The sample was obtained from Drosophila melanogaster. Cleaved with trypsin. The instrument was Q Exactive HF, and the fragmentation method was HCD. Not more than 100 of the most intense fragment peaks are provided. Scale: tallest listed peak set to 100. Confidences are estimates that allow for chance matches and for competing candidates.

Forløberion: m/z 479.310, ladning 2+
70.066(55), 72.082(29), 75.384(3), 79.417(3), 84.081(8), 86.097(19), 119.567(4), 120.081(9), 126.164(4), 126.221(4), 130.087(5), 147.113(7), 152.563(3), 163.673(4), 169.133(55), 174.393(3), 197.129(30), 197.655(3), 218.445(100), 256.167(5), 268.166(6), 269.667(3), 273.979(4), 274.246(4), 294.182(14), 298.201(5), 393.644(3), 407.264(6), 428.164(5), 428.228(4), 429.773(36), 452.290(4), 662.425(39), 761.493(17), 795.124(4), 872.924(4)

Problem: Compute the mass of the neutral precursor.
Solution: Take the m/z, subtract 1.00728, multiply what remains by 2, and you get 956.605 Da.

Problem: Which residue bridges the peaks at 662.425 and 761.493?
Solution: Spacing 99.068 -> valine (V), residue mass 99.068.

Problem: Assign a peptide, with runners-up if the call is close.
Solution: VPVAIALFK
ID confidence: near certain

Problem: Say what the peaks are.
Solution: 70.066 = immonium P; 169.133 = a2; 662.425 = y6; 429.773 = y8(2+); 197.129 = b2; 72.082 = immonium V; 86.097 = immonium L/I; 761.493 = y7; 294.182 = y2; 120.081 = immonium F; 84.081 = immonium K-NH3; 147.113 = y1; 268.166 = internal PVA; 407.264 = y3; 130.087 = y1-NH3; 256.167 = internal AIA; 452.290 = internal PVAIA

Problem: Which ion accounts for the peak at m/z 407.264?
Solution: It is y3 at m/z 407.264: the last 3 residues (LFK), charge 1+.